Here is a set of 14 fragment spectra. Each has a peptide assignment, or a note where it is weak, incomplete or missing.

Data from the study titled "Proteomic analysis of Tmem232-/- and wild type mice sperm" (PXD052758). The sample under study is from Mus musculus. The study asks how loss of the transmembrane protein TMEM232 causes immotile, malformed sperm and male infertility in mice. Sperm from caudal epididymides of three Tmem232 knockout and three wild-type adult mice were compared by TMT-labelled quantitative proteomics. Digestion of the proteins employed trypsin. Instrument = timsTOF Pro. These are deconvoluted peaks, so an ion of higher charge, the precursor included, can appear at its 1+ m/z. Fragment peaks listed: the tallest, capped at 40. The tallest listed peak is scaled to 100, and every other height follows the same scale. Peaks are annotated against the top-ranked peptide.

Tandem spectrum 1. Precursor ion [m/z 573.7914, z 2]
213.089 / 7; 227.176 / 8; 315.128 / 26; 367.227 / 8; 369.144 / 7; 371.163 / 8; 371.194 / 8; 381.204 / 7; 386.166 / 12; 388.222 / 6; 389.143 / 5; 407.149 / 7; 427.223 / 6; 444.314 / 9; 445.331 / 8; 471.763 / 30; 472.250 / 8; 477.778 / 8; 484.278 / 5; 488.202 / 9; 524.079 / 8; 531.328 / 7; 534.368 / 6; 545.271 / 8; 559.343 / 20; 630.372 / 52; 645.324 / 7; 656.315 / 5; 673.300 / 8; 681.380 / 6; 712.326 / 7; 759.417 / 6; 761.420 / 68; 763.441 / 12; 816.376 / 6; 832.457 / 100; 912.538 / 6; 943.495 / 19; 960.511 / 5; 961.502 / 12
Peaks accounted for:
* 444.314 = y4
* 559.343 = y5
* 630.372 = y6
* 761.420 = y7
* 832.457 = y8
* 960.511 = y9
* 315.128 = b3
* 386.166 = b4
* 943.495 = y9-NH3
* 471.763 = y9-H2O(2+)
* 472.250 = y9-NH3(2+)
* 369.144 = b4-NH3
* 227.176 = internal-LL
* 371.194 = internal-ADAL
Potential peptides:
  N[+0.9840]AQAMADALLK (prob. 75%)
  NAQ[+0.9840]AMADALLK (prob. 20%)

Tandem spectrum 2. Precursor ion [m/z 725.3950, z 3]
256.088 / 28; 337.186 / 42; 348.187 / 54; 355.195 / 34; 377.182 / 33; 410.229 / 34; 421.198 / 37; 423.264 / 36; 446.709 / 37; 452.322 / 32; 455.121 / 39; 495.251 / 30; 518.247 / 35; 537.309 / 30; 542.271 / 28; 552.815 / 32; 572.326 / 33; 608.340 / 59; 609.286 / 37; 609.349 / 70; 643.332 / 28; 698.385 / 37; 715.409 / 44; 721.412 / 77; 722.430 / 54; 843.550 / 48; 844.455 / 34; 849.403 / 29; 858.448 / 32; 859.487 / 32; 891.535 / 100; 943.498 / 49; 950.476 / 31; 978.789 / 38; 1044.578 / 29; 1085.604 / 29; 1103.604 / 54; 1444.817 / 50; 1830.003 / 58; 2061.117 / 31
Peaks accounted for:
* 348.187 = y4
* 495.251 = y5
* 608.340 = y6
* 721.412 = y7
* 891.535 = y9
* 1103.604 = y11
* 859.487 = y16(2+)
* 2061.117 = y19
* 1085.604 = y11-H2O
* 1830.003 = y17-NH3
* 609.286 = internal-PLEPN[+0.9840]G
Potential peptides:
  LDVEFKPLEPN[+0.9840]GILLFSGGK (prob. 90%)
Bond coverage: 8 of 19
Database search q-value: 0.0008

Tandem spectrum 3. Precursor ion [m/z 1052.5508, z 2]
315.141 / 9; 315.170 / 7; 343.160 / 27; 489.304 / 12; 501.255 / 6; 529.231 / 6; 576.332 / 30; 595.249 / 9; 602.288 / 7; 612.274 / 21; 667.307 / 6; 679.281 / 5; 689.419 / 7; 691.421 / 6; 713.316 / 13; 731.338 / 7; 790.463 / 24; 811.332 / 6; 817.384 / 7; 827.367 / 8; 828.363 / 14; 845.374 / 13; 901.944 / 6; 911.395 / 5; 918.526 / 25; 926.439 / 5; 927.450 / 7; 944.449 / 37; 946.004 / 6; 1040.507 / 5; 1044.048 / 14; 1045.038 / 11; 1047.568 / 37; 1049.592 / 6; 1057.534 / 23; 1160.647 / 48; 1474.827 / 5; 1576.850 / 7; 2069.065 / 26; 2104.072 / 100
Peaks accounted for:
* 489.304 = y4
* 576.332 = y5
* 689.419 = y6
* 790.463 = y7
* 918.526 = y8
* 1047.568 = y9
* 1160.647 = y10
* 1474.827 = y13
* 343.160 = b3
* 529.231 = b4
* 731.338 = b6
* 845.374 = b7
* 944.449 = b8
* 1057.534 = b9
* 612.274 = b5-H2O
* 713.316 = b6-H2O
* 827.367 = b7-H2O
* 828.363 = b7-NH3
* 926.439 = b8-H2O
* 1040.507 = b9-NH3
* 315.170 = a3
* 817.384 = a7
* 1044.048 = precursor-NH3(2+)
Potential peptides:
  VN[+0.9840]QWTTNVLEQTLSQLTK (prob. 65%)
  VNQ[+0.9840]WTTNVLEQTLSQLTK (prob. 30%)

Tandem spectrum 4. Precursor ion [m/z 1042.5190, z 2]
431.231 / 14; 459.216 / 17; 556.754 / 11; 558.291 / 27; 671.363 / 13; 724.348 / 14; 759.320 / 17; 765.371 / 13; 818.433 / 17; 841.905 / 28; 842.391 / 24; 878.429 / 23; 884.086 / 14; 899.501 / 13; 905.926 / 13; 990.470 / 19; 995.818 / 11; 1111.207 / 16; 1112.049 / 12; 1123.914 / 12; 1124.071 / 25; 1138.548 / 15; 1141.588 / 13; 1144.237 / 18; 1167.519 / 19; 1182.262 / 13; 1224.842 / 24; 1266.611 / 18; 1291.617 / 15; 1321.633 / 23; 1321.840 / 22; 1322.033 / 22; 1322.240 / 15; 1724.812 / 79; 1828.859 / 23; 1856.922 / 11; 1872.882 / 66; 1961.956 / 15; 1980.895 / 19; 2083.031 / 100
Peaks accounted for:
* 1167.519 = y10
* 1266.611 = y11
* 1724.812 = y15
* 671.363 = b6
* 818.433 = b7
* 899.501 = b8-H2O
Potential peptides:
  IVFPVDFVTGDKFDENAK[+43.0058] (prob. 30%)
  IVFPVDFVTGDK[+43.0058]FDENAK (prob. 10%)

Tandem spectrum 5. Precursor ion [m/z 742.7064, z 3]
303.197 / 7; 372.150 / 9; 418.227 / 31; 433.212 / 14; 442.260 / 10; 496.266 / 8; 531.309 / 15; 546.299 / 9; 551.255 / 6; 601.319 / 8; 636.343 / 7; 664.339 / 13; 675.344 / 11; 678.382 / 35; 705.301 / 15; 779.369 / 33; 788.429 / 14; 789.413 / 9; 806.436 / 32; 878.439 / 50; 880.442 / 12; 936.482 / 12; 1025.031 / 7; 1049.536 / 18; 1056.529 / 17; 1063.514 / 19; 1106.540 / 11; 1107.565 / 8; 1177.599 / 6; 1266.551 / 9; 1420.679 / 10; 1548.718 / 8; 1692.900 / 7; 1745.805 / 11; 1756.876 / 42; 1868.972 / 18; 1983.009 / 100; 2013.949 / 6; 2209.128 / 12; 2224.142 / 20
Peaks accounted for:
* 433.212 = y4
* 546.299 = y5
* 675.344 = y6
* 788.429 = y7
* 1063.514 = y9
* 878.439 = y15(2+)
* 1868.972 = y16
* 1983.009 = y17
* 1056.529 = y18(2+)
* 1049.536 = b9
* 1420.679 = b12-NH3
Potential peptides:
  IENISNLHQLQM[+15.9949]LELGSNR via the M+1 peak (prob. 80%)

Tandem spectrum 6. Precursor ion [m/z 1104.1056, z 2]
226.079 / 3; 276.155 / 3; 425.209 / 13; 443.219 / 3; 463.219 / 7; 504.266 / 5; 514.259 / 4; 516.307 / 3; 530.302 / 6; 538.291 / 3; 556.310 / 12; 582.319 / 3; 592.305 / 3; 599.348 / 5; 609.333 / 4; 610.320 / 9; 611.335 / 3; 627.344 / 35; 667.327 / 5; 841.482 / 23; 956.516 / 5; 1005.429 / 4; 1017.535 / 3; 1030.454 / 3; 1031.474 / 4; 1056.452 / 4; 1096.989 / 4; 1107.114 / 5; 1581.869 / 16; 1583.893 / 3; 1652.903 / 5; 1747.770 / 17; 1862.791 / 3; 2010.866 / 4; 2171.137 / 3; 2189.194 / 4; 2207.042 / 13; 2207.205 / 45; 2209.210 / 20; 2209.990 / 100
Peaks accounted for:
* 530.302 = y4
* 841.482 = y7
* 956.516 = y8
* 443.219 = b4
* 556.310 = b5
* 627.344 = b6
* 226.079 = b2-NH3
* 425.209 = b4-H2O
* 538.291 = b5-H2O
* 609.333 = b6-H2O
* 610.320 = b6-NH3
* 599.348 = a6
* 2207.205 = precursor
Potential peptides:
  NQSLLAPLSVDIDPTIQQVR (prob. 90%)
Bond coverage: 6 of 19
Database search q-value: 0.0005

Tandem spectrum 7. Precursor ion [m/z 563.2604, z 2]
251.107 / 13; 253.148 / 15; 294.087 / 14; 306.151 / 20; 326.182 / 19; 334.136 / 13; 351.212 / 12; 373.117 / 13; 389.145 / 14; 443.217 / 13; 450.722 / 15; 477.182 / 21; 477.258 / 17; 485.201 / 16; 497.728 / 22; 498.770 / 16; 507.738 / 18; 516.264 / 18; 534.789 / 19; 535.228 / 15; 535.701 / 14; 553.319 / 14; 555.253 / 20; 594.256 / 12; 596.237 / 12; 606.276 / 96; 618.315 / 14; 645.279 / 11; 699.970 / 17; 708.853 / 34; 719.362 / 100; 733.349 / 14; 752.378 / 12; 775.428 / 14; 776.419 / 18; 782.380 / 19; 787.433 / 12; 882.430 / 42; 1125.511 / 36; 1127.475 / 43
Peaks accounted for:
* 443.217 = y3
* 606.276 = y4
* 719.362 = y5
* 882.430 = y6
* 389.145 = b3-H2O
* 1125.511 = precursor
Potential peptides:
  DQYLYHMR (prob. 98%)
Bond coverage: 4 of 7
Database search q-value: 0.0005

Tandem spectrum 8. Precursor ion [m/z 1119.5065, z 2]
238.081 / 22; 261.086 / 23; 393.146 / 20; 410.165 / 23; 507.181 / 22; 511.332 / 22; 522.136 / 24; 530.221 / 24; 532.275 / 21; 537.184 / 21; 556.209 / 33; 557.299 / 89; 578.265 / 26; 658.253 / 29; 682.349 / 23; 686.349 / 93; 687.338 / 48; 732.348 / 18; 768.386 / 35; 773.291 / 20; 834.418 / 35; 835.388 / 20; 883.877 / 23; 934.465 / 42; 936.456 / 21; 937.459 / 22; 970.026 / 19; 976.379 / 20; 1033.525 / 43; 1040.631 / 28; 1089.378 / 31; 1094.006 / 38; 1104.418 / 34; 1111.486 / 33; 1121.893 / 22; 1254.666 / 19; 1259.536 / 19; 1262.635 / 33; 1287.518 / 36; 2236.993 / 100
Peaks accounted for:
* 557.299 = y5
* 686.349 = y6
* 934.465 = y8
* 1033.525 = y9
* 1262.635 = y11
* 393.146 = b3
* 556.209 = b4
* 976.379 = b8
* 1104.418 = b9
* 261.086 = b2-NH3
* 1287.518 = b11-NH3
Potential peptides:
  NYDYTGDFQTVTFEGPDIR (prob. 90%)
Bond coverage: 8 of 18
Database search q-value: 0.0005

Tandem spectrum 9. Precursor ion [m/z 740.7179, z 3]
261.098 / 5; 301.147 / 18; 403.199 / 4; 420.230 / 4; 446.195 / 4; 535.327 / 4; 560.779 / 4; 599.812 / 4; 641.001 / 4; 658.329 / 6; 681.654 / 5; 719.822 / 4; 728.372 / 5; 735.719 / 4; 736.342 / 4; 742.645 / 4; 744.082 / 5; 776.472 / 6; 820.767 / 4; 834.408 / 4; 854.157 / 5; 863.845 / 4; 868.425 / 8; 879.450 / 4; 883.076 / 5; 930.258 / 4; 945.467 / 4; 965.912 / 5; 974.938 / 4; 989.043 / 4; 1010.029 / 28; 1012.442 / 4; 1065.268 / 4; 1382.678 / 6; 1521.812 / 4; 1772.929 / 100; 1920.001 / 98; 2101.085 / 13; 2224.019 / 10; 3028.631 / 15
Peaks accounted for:
* 535.327 = y4
* 776.472 = y7
* 1772.929 = y15
* 1920.001 = y16
* 1010.029 = y17(2+)
* 301.147 = b3
* 658.329 = b11(2+)
* 834.408 = b15-H2O(2+)
Potential peptides:
  SNVFPRPPYQEEAVAQFLK (prob. 85%)
Bond coverage: 6 of 18
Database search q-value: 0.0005

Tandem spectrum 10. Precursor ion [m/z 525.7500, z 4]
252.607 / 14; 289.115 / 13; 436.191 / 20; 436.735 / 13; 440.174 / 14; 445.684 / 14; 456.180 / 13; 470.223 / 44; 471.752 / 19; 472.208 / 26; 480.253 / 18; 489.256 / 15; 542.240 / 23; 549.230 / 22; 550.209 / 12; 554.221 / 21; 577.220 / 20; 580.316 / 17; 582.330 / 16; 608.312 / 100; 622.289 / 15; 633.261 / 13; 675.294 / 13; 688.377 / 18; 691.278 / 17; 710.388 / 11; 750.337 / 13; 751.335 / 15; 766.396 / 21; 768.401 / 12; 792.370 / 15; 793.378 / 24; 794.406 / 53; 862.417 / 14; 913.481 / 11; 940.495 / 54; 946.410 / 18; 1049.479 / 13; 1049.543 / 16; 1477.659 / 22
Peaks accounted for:
* 940.495 = y7
* 440.174 = b4
* 577.220 = b5
* 289.115 = b5(2+)
* 691.278 = b6
* 946.410 = b9
* 436.191 = b8-H2O(2+)
Potential peptides:
  HAC[+57.0215]AHNPTGVDPRPEQWK (prob. 35%)

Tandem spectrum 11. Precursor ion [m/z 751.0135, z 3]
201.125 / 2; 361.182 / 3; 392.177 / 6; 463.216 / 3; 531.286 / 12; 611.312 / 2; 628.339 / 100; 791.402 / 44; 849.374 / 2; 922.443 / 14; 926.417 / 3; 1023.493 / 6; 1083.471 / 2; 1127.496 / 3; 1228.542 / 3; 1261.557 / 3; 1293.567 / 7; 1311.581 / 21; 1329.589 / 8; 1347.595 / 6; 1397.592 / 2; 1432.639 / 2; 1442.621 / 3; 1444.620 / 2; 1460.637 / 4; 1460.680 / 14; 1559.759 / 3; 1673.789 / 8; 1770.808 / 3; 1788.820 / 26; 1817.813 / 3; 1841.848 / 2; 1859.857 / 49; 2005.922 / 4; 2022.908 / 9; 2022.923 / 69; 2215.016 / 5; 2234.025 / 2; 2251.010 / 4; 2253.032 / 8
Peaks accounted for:
* 791.402 = y7
* 1347.595 = y11
* 1460.680 = y12
* 1559.759 = y13
* 1311.581 = b10
* 1329.589 = y11-H2O
* 1293.567 = b10-H2O
Potential peptides:
  LQQC[+57.0215]C[+57.0215]VIFDFM[+15.9949]DTLSDLK via the M+2 peak (prob. 60%)

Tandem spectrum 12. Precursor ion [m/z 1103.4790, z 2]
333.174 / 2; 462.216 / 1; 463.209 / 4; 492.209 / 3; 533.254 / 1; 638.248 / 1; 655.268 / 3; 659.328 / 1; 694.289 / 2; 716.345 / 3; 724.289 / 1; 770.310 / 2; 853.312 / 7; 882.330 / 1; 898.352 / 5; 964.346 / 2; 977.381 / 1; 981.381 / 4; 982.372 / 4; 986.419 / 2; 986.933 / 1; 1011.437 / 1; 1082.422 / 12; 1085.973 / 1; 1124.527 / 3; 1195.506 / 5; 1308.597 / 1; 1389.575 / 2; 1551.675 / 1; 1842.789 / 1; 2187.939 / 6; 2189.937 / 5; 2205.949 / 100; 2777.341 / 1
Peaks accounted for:
* 333.174 = y3
* 462.216 = y4
* 533.254 = y5
* 853.312 = y7
* 981.381 = y8
* 1082.422 = y9
* 1195.506 = y10
* 1308.597 = y11
* 1551.675 = y13
* 1842.789 = y15
* 986.419 = y16(2+)
* 492.209 = b4
* 655.268 = b5
* 898.352 = b7
* 1011.437 = b8
* 1124.527 = b9
* 964.346 = y8-NH3
* 638.248 = b5-NH3
Potential peptides:
  YAEQYNEILTQC[+57.0215]C[+57.0215]AEADK (prob. 99%)
Bond coverage: 12 of 17
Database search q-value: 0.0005

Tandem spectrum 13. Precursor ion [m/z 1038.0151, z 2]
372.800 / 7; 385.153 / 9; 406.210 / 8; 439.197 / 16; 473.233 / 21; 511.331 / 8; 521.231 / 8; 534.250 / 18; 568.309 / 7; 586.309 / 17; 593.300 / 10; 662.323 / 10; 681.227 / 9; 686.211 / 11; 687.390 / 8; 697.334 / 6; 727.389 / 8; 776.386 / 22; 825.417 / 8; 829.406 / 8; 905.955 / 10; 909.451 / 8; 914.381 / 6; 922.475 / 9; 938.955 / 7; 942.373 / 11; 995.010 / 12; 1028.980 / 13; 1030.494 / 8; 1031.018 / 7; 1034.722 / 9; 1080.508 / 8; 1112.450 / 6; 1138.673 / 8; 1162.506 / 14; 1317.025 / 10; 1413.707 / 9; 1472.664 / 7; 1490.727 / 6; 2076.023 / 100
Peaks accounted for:
* 534.250 = y4
* 662.323 = y5
* 909.451 = y15(2+)
* 473.233 = b5
* 586.309 = b6
* 829.406 = b8
* 1413.707 = b13
* 1472.664 = y12-NH3
* 568.309 = b6-H2O
Potential peptides:
  SLGSQLQDTQELLQEETR (prob. 85%)
Bond coverage: 6 of 17
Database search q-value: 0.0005

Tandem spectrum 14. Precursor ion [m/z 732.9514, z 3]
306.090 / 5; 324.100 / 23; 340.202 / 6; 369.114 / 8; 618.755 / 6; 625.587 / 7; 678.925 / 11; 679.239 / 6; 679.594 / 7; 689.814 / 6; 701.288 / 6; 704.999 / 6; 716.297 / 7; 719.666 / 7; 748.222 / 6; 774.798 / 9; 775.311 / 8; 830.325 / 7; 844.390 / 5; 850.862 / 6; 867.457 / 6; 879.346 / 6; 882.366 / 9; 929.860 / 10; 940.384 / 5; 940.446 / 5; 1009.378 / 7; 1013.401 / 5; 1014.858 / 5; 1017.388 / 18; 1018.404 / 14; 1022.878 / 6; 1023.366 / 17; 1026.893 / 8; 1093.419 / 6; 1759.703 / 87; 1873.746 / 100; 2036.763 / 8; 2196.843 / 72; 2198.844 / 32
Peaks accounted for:
* 1759.703 = y14
* 1873.746 = y15
* 1017.388 = y16(2+)
* 324.100 = b2
* 1013.401 = b8
* 306.090 = b2-H2O
* 2196.843 = precursor
Potential peptides:
  YC[+57.0215]NPDLDLRDDPC[+57.0215]C[+57.0215]SFQ with a sodium ion in place of a proton (+21.982 Da); the site is not settled (prob. 40%)